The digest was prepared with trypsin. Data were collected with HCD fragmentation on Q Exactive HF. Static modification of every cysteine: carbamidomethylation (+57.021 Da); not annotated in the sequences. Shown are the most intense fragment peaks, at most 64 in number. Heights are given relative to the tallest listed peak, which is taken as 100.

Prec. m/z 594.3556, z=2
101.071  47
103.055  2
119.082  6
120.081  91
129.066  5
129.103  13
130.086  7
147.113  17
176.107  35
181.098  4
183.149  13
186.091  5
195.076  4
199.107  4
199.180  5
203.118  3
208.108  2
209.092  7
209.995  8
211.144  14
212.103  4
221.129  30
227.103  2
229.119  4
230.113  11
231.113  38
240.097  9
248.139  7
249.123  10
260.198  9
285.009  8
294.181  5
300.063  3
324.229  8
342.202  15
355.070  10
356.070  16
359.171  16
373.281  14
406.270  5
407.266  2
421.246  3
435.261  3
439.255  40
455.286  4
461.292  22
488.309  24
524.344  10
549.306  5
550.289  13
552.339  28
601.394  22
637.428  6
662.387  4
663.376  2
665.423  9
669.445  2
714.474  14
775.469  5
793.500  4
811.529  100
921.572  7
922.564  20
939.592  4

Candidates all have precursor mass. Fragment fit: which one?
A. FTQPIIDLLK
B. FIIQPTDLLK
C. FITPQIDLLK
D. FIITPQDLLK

It's A: FTQPIIDLLK. For the b and y ions, the match counts are 10 for A, 4 for B, 5 for C and 4 for D.

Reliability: secure
Interpreted peaks: Q immonium (101.07) | F immonium (120.08) | y1-18 (129.10) | y1-17 (130.09) | y1 (147.11) | int(PI-28) (183.15) | int(PI) (211.14) | int(TQ-18) (212.10) | a2 (221.13) | int(ID) (229.12) | int(TQ) (230.11) | b2-18 (231.11) | b2 (249.12) | y2 (260.20) | int(PII) (324.23) | int(IID) (342.20) | b3-18 (359.17) | y3 (373.28) | y7^2+ (406.27) | int(PIID) (439.26) | int(IIDL) (455.29) | y8-18^2+ (461.29) | y4 (488.31) | int(PIIDL) (552.34) | y5 (601.39) | int(PIIDLL) (665.42) | y6 (714.47) | y7 (811.53) | y8-18 (921.57) | y8-17 (922.56) | y8 (939.59)